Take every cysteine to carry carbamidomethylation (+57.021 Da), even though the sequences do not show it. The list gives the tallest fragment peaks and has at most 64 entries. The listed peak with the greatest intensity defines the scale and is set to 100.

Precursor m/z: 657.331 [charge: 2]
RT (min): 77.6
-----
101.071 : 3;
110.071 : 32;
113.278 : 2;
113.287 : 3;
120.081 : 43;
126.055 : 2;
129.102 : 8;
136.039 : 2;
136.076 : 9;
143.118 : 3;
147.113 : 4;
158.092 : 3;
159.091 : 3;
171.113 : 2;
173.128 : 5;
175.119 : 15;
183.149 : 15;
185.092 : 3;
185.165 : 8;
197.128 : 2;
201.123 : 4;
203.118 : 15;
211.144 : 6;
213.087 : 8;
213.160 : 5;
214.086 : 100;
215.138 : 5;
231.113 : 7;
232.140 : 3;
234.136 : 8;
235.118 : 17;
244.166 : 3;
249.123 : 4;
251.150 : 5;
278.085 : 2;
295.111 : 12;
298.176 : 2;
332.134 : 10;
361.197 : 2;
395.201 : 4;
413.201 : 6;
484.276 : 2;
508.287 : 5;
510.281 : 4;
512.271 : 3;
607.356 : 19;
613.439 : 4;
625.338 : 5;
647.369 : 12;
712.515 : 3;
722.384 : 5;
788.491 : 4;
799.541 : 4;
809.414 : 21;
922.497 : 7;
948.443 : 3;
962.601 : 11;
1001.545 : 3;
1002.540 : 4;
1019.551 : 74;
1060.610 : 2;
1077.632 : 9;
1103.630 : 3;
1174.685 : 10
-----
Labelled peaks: 1019.551 (y9+); 120.081 (Imm-F); 809.414 (y7+); 607.356 (y5+); 175.119 (y1+); 295.111 (b2+); 136.076 (Imm-Y); 922.497 (y8+); 231.113 (b2-CH4SO+); 413.201 (PLSD internal); 722.384 (y6+); 508.287 (y4+); 395.201 (y3+); 510.281 (y9++); 158.092 (y1-NH3+); 512.271 (PLSDV internal); 232.140 (y2+); 1001.545 (y9-H2O+); 298.176 (PLS internal)
Possible identities:
1. FM[Oxidation]PLSDVLYGR - 99%
Chemical formula: C60H92N14O17S
Backbone bonds with an ion: 9 of 10
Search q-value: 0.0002
From protein: ADP-ribosyl cyclase/cyclic ADP-ribose hydrolase 2 (BST1, Q10588)
Location: 126-136
Species: Homo sapiens
Precursor neutral mass: 1312.647 Da

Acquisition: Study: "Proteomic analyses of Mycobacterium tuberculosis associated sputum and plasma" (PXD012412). The study's record names Mycobacterium tuberculosis and Homo sapiens. Experimental condition: extract: FASP tryptic digest. The protease here was trypsin. Spectra from Q Exactive, fragmentation method HCD.